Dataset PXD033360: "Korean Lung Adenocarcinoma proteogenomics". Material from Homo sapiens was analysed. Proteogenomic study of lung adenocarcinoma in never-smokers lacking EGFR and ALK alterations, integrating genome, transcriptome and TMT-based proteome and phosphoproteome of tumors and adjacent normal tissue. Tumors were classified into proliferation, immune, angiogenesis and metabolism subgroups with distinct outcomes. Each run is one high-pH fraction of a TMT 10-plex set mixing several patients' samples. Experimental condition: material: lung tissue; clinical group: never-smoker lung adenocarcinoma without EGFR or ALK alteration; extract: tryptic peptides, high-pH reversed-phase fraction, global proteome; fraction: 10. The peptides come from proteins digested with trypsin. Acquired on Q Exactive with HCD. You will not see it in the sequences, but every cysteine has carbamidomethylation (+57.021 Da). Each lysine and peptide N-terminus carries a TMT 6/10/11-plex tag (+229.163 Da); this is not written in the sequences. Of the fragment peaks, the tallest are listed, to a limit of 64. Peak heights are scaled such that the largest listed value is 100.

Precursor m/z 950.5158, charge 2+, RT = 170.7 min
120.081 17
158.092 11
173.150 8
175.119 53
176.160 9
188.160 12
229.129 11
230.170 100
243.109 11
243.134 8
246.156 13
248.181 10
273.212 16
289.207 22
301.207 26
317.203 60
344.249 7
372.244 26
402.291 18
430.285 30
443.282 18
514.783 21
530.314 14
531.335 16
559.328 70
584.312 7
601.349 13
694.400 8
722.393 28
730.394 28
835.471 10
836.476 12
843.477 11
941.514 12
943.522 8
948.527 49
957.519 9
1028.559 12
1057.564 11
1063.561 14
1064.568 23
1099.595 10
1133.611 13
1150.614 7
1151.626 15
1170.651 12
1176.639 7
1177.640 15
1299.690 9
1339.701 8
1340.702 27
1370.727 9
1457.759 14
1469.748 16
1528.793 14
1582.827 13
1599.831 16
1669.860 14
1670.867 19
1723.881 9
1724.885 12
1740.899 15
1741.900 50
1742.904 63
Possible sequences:
1. AAASAELNAALEELAAR (confidence 0.99)
PTMs: only the fixed ones; Calculated monoisotopic mass: 1899.0264 Da; Precursor mass error: -4.9 ppm; Share of listed intensity explained: 39%; Bond coverage: 12 of 16; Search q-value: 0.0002; Taxon: Homo sapiens
Fragment assignments: 158.092: y1-NH3 | 175.119: y1 | 229.129: y2-NH3 | 230.170: cleaved tag | 246.156: y2 | 273.212: a1 | 301.207: b1 | 344.249: a2 | 372.244: b2 | 443.282: b3 | 530.314: b4 | 601.349: b5 | 730.394: b6 | 843.477: b7 | 941.514: p-H2O 2+ | 943.522: y9 | 957.519: b8 | 1028.559: b9 | 1057.564: y10 | 1099.595: b10 | 1170.651: y11 | 1299.690: y12 | 1370.727: y13 | 1457.759: y14 | 1528.793: y15 | 1599.831: y16